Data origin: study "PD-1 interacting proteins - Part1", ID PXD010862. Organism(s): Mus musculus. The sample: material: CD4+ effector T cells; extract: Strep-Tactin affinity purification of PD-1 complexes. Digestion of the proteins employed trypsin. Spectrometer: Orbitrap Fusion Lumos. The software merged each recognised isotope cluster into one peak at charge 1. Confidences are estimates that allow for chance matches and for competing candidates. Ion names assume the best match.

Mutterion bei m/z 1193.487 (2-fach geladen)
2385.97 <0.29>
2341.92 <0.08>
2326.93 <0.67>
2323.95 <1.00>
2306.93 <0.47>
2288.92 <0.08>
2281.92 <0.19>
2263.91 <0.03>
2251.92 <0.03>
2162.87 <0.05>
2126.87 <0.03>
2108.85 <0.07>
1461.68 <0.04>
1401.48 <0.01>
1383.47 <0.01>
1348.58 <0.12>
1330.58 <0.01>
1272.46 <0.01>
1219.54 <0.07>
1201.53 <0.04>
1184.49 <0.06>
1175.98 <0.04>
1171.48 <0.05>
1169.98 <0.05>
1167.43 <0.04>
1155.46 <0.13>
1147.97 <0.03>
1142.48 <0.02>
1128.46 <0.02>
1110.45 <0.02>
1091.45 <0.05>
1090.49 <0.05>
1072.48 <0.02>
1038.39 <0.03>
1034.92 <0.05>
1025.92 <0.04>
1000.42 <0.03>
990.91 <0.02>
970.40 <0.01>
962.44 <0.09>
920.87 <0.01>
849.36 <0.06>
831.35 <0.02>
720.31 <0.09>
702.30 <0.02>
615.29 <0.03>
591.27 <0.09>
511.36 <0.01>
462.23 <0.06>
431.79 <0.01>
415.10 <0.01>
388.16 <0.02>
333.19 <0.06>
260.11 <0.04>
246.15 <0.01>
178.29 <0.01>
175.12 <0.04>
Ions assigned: 175.12: y1 +R, 246.15: y2 +A, 333.19: y3 +S, 462.23: y4 +E, 591.27: y5 +E, 720.31: y6 +E, 849.36: y7 +E, 962.44: y8 +L, 1090.49: y9 +Q, 1219.54: y10 +E, 1348.58: y11 +E, 1461.68: y12 +L, 2126.87: y17, 260.11: b2 +MQ, 388.16: b3 +Q, 615.29: b5 +NI, 1038.39: b8 +QE(fe)L, 1167.43: b9 +E, 702.30: y6-H2O, 831.35: y7-H2O, 1072.48: y9-H2O, 1201.53: y10-H2O, 1330.58: y11-H2O, 990.91: y16-H2O(2+), 2108.85: y17-H2O, 1184.49: parent-H2O(2+), 2385.97: parent
Peptide call: MQQNIQELEEQLEEEESAR with an iron(III) ion in place of three protons (+52.911 Da) (unlocalised) (fairly confident, 90%)
Protein: Myosin-9 (Myh9, Q8VDD5) | Position in protein: 941-959 | Taxon: Mus musculus | Measured neutral mass: 2384.959 Da